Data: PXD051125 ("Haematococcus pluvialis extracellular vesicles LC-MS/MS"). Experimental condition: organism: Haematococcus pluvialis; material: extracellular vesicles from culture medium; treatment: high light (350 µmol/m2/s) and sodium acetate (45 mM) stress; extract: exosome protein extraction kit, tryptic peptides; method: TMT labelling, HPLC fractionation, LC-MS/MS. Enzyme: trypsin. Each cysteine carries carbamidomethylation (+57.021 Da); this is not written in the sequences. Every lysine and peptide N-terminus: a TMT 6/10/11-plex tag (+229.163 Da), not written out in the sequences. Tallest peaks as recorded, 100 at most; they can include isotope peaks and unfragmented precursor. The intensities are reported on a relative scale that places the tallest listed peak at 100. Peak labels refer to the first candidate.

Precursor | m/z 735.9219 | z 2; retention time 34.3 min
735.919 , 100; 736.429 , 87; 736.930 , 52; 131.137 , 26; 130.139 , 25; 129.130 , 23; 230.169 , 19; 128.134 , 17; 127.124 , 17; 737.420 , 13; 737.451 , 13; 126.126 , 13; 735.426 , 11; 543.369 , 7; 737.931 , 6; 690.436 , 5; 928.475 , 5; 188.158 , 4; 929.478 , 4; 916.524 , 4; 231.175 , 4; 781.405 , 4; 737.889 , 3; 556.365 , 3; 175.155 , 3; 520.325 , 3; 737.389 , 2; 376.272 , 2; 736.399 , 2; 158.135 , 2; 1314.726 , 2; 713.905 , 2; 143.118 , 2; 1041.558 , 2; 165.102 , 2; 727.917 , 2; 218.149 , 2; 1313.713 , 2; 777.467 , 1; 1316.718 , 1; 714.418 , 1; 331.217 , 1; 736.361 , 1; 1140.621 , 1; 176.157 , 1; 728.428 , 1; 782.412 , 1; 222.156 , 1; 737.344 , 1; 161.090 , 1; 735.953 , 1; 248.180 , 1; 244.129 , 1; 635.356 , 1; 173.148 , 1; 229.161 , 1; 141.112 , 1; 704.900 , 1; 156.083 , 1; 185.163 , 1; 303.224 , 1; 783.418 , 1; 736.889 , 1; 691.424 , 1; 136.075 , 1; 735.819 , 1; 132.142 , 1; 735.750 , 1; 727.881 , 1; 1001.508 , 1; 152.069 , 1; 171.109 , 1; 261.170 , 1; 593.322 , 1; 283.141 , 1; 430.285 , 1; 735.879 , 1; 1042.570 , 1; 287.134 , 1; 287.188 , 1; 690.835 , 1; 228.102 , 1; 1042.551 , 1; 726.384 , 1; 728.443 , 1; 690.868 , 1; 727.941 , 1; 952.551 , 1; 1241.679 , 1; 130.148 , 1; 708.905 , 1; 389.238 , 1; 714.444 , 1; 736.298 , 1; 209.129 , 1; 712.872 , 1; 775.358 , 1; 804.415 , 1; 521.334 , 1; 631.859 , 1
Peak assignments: 126.126 [reporter ion]; 127.124 [reporter ion]; 128.134 [reporter ion]; 129.130 [reporter ion]; 130.139 [reporter ion]; 130.148 [reporter ion]; 131.137 [reporter ion]; 132.142 [reporter ion isotope]; 230.169 [intact tag]; 231.175 [intact tag isotope]; 303.224 [a1]; 331.217 [b1]; 376.272 [y1]; 430.285 [b2]; 543.369 [b3]; 593.322 [y3]; 690.436 [b4]; 735.919 [precursor^2]; 777.467 [b5]; 781.405 [y5]; 782.412 [y5 isotope]; 783.418 [y5 2nd isotope]; 928.475 [y6]; 929.478 [y6 isotope]; 1041.558 [y7]; 1042.570 [y7 isotope]; 1140.621 [y8]
Possible identities:
* TVIFSTCGK | 0.99
PTMs: only the fixed ones
Calculated mass: 1469.8318 Da
Mass error: -1.7 ppm
Neutral mass: 1469.829 Da